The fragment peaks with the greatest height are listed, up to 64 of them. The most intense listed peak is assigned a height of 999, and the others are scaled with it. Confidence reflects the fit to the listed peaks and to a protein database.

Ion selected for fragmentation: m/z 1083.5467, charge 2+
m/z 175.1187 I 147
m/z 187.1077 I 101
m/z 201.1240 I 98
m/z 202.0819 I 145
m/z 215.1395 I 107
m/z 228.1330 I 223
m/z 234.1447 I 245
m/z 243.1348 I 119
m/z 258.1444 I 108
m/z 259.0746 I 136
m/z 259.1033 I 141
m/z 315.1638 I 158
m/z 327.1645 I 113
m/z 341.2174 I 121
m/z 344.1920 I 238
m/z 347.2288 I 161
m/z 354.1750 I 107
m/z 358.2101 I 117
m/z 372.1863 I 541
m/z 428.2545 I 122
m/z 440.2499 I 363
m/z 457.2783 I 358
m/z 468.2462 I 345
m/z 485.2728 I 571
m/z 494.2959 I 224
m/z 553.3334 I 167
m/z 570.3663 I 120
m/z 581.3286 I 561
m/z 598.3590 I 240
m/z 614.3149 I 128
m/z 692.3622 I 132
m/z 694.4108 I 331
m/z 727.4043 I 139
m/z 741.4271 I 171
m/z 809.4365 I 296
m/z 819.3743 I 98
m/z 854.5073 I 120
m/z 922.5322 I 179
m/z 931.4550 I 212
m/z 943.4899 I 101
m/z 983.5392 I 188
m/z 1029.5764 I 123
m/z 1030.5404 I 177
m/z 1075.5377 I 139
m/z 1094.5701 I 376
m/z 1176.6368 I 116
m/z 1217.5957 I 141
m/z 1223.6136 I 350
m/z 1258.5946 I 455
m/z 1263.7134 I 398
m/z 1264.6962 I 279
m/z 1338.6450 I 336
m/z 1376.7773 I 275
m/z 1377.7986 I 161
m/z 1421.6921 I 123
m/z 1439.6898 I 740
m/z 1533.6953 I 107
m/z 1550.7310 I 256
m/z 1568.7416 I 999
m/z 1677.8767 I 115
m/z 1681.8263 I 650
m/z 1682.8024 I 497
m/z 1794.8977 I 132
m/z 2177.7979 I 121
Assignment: IGSNLLETDEGDIDLSFLSK
Estimated confidence: very high
Error: +2.3 ppm
Explained intensity: 63%
Protein: Glutamate 5-kinase (proB, O67209)
Residues: 7-26
Order not fixed by the main ion series: I1-S3, G11-D12, S19-K20
Annotated peaks: {"y2": 234.1447, "y3": 347.2288, "y4": 494.2959, "y5": 581.3286, "y6": 694.4108, "y7": 809.4365, "y8": 922.5322, "y10": 1094.5701, "y11": 1223.6136, "y12": 1338.6450, "y13": 1439.6898, "y14": 1568.7416, "y15": 1681.8263, "y16": 1794.8977, "b3": 258.1444, "b4": 372.1863, "b5": 485.2728, "b6": 598.3590, "b7": 727.4043, "y13-H2O": 1421.6921, "y14-H2O": 1550.7310, "b4-H2O": 354.1750, "b5-NH3": 468.2462, "a4": 344.1920, "a5": 457.2783, "int LS": 201.1240, "int SN": 202.0819, "int LE-CO": 215.1395, "int NL": 228.1330, "int LE": 243.1348, "int GSN": 259.1033, "int SNL": 315.1638, "int NLL": 341.2174}

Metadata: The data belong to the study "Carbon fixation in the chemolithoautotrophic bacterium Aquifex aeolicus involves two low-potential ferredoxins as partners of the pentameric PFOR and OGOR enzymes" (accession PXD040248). The sample derives from Aquifex aeolicus. Sample conditions: strain: VF5; material: cells; medium: SME mineral medium with thiosulfate under H2/CO2; time: late exponential phase; extract: total protein extract (5% SDS), S-Trap digestion. Protease: trypsin. Fragmentation: HCD; instrument: Q Exactive.